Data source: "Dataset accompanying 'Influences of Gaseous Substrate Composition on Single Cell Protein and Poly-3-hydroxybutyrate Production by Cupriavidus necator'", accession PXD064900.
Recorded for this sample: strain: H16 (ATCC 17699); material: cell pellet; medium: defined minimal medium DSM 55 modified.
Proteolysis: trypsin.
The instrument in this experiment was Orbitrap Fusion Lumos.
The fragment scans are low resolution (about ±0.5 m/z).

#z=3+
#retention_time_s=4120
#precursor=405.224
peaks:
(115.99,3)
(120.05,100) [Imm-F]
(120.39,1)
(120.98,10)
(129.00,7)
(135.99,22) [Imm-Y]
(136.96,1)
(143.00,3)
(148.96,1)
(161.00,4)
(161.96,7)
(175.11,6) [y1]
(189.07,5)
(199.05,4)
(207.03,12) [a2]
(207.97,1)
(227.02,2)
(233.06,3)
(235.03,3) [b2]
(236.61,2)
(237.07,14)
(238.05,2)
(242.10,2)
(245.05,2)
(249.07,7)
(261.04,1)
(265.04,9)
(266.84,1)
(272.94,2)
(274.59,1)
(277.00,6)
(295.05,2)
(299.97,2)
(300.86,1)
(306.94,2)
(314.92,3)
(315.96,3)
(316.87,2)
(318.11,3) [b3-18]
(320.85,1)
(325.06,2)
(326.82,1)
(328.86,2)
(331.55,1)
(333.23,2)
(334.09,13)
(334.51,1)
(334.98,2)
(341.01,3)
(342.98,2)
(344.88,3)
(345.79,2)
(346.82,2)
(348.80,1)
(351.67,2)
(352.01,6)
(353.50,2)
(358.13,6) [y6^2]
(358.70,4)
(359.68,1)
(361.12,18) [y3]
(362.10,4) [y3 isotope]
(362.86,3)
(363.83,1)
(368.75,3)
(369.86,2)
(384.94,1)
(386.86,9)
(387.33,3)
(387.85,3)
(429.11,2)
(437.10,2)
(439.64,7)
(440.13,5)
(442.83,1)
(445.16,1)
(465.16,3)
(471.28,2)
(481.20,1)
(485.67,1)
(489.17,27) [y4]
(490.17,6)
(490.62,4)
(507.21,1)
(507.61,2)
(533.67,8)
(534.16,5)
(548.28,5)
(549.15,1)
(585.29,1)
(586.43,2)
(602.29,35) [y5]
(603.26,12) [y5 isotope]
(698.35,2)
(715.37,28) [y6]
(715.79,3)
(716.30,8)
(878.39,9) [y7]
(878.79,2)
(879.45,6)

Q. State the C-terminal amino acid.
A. Residue: arginine (R).

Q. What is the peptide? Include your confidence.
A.
  FSTYIIKGER - 0.99